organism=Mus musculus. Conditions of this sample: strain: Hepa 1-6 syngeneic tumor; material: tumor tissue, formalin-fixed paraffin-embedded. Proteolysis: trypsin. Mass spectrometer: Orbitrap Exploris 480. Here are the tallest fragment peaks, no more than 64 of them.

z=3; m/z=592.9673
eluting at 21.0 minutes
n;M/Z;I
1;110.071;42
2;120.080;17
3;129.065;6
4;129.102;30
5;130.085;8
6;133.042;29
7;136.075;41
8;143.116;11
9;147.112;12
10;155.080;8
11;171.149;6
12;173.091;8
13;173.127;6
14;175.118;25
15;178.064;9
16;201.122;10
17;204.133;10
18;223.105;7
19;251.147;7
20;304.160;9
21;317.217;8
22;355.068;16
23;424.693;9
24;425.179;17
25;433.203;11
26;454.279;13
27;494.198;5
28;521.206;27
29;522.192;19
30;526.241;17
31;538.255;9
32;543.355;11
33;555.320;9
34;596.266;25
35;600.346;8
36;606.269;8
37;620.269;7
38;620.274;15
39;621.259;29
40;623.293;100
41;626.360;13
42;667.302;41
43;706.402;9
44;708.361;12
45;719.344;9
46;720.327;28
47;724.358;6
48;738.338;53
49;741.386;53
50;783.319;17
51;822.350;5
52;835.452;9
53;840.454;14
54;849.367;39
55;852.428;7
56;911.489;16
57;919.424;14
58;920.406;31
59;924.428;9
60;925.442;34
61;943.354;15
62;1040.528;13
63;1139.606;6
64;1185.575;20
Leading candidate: QDGTHVVEAVDATHIGK, probability 99%
Modifications: none | Formula: C75H121N23O27 | Intensity explained: 43% | Cleavages seen: 11 of 16 | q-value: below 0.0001 | Source protein: Coagulation factor XIII A chain (F13a1, Q8BH61) | Location: 447-463 | Neutral mass: 1775.880 Da | Residues the ladder does not order: Q1-V6
Peak assignments: y7 (741.386) | Imm-H (110.071) | b8-NH3 (849.367) | b9-NH3 (920.406) | y1-H2O (129.102) | b6-NH3 (621.259) | b7-NH3 (720.327) | b5-H2O (521.206) | b5-NH3 (522.192) | int DATH (425.179) | y9 (911.489) | b6-H2O (620.274) | y8 (840.454) | b9-H2O (919.424) | y6 (626.360) | y4 (454.279) | y10 (1040.528) | y1 (147.112) | y2 (204.133) | y5 (555.320) | b7-H2O (719.344) | b8-H2O(2+) (424.693) | y1-NH3 (130.085) | y3 (317.217) | y11 (1139.606) | y7-NH3 (724.358)